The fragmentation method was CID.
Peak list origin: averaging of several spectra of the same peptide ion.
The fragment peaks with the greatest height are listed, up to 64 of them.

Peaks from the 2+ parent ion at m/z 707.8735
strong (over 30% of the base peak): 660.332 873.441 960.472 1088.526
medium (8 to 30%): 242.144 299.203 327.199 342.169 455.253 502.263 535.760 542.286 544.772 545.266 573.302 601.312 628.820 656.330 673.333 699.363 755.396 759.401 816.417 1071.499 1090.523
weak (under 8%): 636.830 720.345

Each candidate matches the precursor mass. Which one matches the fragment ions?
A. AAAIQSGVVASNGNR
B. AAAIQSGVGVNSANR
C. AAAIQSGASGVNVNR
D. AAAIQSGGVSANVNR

D
Matched ions (b and y): 10 for A, 12 for B, 11 for C and 16 for D.

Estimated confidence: 99%
Explained peaks:
242.144 → IQ internal
299.203 → a4
327.199 → b4
455.253 → b5
502.263 → y4
535.760 → y11-H2O++
542.286 → b6
544.772 → y11++
545.266 → y11++ isotope
573.302 → y5
601.312 → y12++
636.830 → y13++
656.330 → b8
660.332 → y6
699.363 → p-NH3++
755.396 → b9
759.401 → y7
816.417 → y8
873.441 → y9
960.472 → y10
1071.499 → y11-NH3
1088.526 → y11